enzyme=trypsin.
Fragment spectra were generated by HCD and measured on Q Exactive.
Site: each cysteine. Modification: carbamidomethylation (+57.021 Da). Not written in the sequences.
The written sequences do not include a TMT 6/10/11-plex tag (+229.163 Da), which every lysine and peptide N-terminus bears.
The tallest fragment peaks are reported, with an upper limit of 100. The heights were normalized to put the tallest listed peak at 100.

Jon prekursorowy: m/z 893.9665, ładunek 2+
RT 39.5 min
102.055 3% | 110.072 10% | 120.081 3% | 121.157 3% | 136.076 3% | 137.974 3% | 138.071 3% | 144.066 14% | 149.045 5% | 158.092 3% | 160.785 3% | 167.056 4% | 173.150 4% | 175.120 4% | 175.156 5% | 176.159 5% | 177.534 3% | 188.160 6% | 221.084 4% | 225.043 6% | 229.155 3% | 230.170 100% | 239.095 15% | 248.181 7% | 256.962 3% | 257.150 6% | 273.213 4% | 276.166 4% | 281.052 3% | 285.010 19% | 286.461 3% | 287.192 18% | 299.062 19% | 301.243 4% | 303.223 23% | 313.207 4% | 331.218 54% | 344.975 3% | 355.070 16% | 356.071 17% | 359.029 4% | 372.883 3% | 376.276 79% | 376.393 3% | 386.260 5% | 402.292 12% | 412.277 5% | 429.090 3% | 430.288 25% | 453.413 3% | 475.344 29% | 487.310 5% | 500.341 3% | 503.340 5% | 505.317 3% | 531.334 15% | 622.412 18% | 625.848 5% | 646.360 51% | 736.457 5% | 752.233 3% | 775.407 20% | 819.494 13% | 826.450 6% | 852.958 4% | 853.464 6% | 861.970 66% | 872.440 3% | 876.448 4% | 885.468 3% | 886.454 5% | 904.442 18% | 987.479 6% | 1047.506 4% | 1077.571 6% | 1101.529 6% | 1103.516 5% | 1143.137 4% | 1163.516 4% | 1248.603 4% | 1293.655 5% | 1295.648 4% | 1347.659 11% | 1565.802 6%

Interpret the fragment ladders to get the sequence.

Precursor neutral mass is 1785.918 Da (m/z 893.9665, charge state 2+).

With water plus a proton (19.018) as the starting point, the y ladder from the C-terminus reads:
y1 376.276: +357.258 = K(+229.16)
y2 475.344: +99.068 = V
y3 622.412: +147.068 = F
y4 736.457: +114.045 = N
Last y ion to whole peptide (MH+): 1050.47 = residues left unassigned

b series, read from the N-terminus, starting from a proton (1.007):
b1 331.218: +330.211 = T with the terminal +229.16
b2 430.288: +99.070 = V
b3 531.334: +101.046 = T
b4 646.360: +115.026 = D
b5 775.407: +129.047 = E
b6 904.442: +129.035 = E

b 904.442 plus y 736.457 differs from the neutral mass plus two protons by 147.03 = M(+15.99)

The peptide matched here is TVTDEEM(+15.99)NFVK; its mass is calculated as 1785.922 Da.

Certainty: almost certain
Assigned peaks: {"y1": 376.276, "y2": 475.344, "y3": 622.412, "y4": 736.457, "b1": 331.218, "b2": 430.288, "b3": 531.334, "b4": 646.360, "b5": 775.407, "b6": 904.442, "y5-CH4SO": 819.494, "y7-CH4SO": 1077.571, "y9-CH4SO": 1293.655, "b2-H2O": 412.277, "b7-CH4SO": 987.479, "b8-CH4SO": 1101.529, "b9-CH4SO": 1248.603, "b10-CH4SO": 1347.659, "a1": 303.223, "a2": 402.292, "a3": 503.340, "a6": 876.448, "parent-CH4SO 2+": 861.970, "E immonium": 102.055, "F immonium": 120.081, "tag ion": 230.170}